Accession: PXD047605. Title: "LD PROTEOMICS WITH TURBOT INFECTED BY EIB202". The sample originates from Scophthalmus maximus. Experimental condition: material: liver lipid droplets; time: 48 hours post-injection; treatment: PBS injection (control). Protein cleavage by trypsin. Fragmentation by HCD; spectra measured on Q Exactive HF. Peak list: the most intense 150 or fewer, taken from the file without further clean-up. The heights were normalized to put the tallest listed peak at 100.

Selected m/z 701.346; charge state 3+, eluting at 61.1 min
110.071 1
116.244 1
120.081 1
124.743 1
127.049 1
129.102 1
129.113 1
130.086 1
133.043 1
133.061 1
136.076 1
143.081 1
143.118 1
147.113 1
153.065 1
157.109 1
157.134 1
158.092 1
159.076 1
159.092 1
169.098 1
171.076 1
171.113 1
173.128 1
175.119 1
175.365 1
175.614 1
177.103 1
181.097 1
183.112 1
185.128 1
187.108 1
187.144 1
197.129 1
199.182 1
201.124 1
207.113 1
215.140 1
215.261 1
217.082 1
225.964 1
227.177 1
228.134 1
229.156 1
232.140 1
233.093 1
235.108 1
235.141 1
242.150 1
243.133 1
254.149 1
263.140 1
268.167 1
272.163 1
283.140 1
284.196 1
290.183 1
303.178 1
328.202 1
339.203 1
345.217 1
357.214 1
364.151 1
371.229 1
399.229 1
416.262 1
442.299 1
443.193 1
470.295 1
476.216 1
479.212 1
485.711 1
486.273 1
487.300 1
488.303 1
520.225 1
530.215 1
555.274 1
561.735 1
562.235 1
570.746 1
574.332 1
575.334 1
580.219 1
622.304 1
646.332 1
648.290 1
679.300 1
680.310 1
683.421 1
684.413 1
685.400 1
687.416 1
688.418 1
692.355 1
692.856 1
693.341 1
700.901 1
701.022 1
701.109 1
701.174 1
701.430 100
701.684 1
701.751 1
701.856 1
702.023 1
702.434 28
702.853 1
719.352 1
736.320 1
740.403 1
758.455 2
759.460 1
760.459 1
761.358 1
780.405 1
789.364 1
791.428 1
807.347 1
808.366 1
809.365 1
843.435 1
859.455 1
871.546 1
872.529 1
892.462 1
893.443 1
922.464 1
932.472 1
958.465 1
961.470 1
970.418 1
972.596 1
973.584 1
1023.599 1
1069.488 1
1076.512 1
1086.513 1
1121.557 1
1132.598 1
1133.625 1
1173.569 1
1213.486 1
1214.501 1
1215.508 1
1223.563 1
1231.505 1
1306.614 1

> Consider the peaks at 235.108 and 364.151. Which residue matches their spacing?
The difference is 129.043, which corresponds to glutamate (E), residue mass 129.043.

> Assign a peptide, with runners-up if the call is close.
YAESEVGAYC(cam)TIALSALQR [very strong]

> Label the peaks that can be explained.
129.113: imm(R) | 133.043: imm(C(cam)) | 136.076: imm(Y) | 157.109: y1-H2O | 157.134: int. IA-CO | 158.092: y1-NH3 | 159.076: int. SA | 173.128: int. LS-CO | 175.119: y1 | 183.112: int. LS-H2O | 185.128: int. IA | 187.144: int. TI-CO | 197.129: int. TI-H2O | 201.124: int. LS | 207.113: a2 | 215.140: int. TI | 217.082: int. ES | 228.134: int. VGA | 235.108: b2 | 242.150: int. LQ | 254.149: int. ALS-H2O | 272.163: int. ALS | 303.178: y2 | 364.151: b3 | 399.229: y3-NH3 | 416.262: y3 | 487.300: y4 | 488.303: y4 isotope | 574.332: y5 | 575.334: y5 isotope | 580.219: b5 | 679.300: b6 | 680.310: b6 isotope | 687.416: y6 | 688.418: y6 isotope | 736.320: b7 | 758.455: y7 | 759.460: y7 isotope | 760.459: y7 2nd isotope | 807.347: b8 | 871.546: y8 | 961.470: y18-NH3++ | 970.418: b9 | 972.596: y9 | 1213.486: b11-H2O | 1231.505: b11

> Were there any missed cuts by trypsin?
Missed cleavages: none.

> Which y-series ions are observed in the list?
y1, y2, y3, y4, y5, y6, y7, y8 and y9.